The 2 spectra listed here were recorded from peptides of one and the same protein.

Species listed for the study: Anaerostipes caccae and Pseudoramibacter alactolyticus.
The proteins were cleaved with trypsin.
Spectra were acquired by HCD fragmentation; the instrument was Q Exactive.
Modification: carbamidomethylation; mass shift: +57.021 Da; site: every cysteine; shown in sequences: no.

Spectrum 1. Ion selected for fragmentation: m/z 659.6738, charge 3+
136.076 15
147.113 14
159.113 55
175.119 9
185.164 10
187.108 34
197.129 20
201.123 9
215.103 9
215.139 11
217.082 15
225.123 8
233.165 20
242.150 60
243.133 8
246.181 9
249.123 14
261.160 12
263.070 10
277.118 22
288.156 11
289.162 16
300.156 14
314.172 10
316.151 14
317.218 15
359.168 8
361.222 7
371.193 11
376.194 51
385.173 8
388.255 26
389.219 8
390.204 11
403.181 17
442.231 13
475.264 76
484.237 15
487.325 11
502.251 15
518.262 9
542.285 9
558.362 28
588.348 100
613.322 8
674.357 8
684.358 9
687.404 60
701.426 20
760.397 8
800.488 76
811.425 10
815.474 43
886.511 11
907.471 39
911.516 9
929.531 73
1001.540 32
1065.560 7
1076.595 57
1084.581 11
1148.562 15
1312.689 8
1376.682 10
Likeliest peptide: SVTDVVDIM[+15.9949]DANILVSGGR
Probability: 0.99
Also possible: -
Ion assignments: a2 159.113, y1 175.119, b2 187.108, int. VT 201.123, int. DV 215.103, int. TD 217.082, int. M[+15.9949]D 263.070, b3 288.156, y3 289.162, int. DVV 314.172, int. VTD 316.151, y4-NH3 359.168, y4 376.194, b4-H2O 385.173, b4 403.181, y5 475.264, b5-H2O 484.237, b5 502.251, y6 588.348, y7 701.426, b8-H2O 811.425, y8 815.474, y9 886.511, y10 1001.540, y11-CH4SO 1084.581, y11 1148.562, y13-CH4SO 1312.689, y13 1376.682
Likely co-fragmented peptide: GALFEIEAVAAVK (2+, m/z 659.38): y1 147.113, b3 242.150, y2 246.181, y3 317.218, y4 388.255, b4 389.219, y5 487.325, b5 518.262, y6 558.362, y7 687.404, y8 800.488, y9 929.531, y10 1076.595

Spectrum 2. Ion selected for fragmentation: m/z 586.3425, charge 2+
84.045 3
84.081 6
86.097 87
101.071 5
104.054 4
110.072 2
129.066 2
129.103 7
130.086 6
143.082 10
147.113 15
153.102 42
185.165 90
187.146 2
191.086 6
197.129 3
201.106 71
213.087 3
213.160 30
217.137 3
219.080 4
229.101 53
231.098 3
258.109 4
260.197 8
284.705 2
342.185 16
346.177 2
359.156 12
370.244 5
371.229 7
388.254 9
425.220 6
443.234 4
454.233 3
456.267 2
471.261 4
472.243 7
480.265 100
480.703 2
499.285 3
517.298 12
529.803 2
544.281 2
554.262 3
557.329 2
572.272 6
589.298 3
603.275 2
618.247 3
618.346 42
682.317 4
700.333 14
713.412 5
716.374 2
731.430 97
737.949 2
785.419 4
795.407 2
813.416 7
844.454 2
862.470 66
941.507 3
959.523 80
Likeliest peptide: IVPMLTEQLK
Probability: 0.99
Also possible: -
Ion assignments: Imm-E-H2O 84.045, Imm-K-NH3 84.081, Imm-L/I 86.097, Imm-Q 101.071, Imm-M 104.054, y1-H2O 129.103, y1-NH3 130.086, y1 147.113, a2 185.165, int. VP 197.129, int. PM-CO 201.106, int. TE-H2O 213.087, b2 213.160, int. PM 229.101, int. TE 231.098, int. EQ 258.109, y2 260.197, int. PML 342.185, int. MLT 346.177, int. TEQ 359.156, y3-H2O 370.244, y3-NH3 371.229, y3 388.254, int. PMLT 443.234, y8-H2O++ 471.261, int. LTEQ 472.243, y8++ 480.265, y4-H2O 499.285, y4 517.298, y9++ 529.803, int. PMLTE 572.272, y5 618.346, int. PMLTEQ 700.333, y6-H2O 713.412, y6 731.430, y7-H2O 844.454, y7 862.470, y8-H2O 941.507, y8 959.523

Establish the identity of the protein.
Electron transfer flavoprotein FAD-binding domain protein (etfA, B0M9M9, Anaerostipes caccae).

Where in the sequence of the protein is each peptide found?
SVTDVVDIMDANILVSGGR (215-233), IVPMLTEQLK (332-341).

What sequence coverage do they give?
Out of 345 residues, 29; that is 8%.